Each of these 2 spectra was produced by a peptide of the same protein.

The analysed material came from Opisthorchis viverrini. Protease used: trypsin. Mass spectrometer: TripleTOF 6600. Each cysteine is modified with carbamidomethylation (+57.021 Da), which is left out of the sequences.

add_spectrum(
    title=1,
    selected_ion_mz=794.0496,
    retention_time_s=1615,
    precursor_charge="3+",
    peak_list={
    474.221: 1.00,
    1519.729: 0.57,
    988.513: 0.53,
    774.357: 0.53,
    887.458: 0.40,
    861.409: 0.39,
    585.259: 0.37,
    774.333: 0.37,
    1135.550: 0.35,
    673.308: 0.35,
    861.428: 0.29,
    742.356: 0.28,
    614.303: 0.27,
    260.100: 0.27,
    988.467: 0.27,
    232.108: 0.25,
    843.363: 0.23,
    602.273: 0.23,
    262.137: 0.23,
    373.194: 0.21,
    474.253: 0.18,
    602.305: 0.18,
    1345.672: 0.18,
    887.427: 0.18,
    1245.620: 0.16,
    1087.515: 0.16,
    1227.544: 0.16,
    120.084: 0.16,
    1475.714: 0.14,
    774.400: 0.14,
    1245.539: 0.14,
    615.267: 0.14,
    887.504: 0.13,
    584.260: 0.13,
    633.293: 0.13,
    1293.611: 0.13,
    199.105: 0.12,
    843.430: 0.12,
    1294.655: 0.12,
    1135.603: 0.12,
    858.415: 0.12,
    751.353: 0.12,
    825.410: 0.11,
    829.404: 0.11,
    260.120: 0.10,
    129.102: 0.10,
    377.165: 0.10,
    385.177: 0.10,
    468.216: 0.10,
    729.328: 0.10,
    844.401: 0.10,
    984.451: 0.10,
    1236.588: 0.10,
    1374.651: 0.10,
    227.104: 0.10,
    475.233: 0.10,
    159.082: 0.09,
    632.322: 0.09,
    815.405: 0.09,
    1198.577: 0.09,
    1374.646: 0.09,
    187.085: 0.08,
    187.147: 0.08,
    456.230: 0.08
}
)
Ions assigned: 262.137 [y2], 377.165 [y3], 474.221 [y4], 602.273 [y5], 673.308 [y6], 774.357 [y7], 887.458 [y8], 988.513 [y9], 1135.550 [y10], 1236.588 [y11], 1293.611 [y12], 1519.729 [y14], 260.100 [b2], 373.194 [b3], 861.409 [b8], 1087.515 [b10], 129.102 [y1-H2O], 584.260 [y5-H2O], 585.259 [y5-NH3], 751.353 [y14-H2O²⁺], 456.230 [b4-H2O], 614.303 [b6-H2O], 742.356 [b7-H2O], 844.401 [b8-NH3], 1227.544 [b12-H2O], 1374.646 [b13-H2O], 232.108 [a2], 199.105 [internal TP], 227.104 [internal PE]
Match: CVLTGTQTPEGTFTLTAQPDDK
Confidence in the match: 99%

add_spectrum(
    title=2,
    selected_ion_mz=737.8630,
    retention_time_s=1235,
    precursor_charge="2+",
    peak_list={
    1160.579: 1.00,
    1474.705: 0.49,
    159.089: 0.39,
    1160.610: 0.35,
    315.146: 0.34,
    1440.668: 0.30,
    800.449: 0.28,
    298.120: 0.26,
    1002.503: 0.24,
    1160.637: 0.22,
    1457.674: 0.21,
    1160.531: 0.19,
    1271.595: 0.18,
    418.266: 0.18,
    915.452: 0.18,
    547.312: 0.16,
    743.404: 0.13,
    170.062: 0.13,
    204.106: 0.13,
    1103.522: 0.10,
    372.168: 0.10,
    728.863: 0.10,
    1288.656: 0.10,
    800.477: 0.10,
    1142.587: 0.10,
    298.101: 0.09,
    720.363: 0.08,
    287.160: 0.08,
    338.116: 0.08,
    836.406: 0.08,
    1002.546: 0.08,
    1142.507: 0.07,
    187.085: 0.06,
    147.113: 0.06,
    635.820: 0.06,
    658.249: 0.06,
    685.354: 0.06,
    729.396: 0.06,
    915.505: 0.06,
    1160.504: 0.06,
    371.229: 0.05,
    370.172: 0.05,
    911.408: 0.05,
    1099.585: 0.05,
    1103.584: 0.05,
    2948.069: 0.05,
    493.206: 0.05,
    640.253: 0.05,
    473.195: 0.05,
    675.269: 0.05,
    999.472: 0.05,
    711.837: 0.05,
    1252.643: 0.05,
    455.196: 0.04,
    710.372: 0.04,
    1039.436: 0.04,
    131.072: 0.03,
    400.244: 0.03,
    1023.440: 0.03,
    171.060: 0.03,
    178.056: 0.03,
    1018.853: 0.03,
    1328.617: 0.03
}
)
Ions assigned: 147.113 [y1], 418.266 [y4], 547.312 [y5], 800.449 [y8], 1002.503 [y10], 1160.579 [y12], 1288.656 [y13], 315.146 [b2], 372.168 [b3], 675.269 [b6], 1328.617 [b13], 1142.587 [y12-H2O], 1271.595 [y13-NH3], 635.820 [y13-H2O²⁺], 298.120 [b2-NH3], 658.249 [b6-NH3], 1039.436 [b10-H2O], 728.863 [precursor-H2O²⁺], 159.089 [W immonium]
Match: WQGTSDGPVEGTLK
Confidence in the match: 99%

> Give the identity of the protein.
Ig-like domain-containing protein (X801_07036, A0A1S8WRM8).

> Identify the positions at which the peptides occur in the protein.
CVLTGTQTPEGTFTLTAQPDDK (116-137), WQGTSDGPVEGTLK (170-183).

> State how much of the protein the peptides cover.
36 of 187 residues (19%).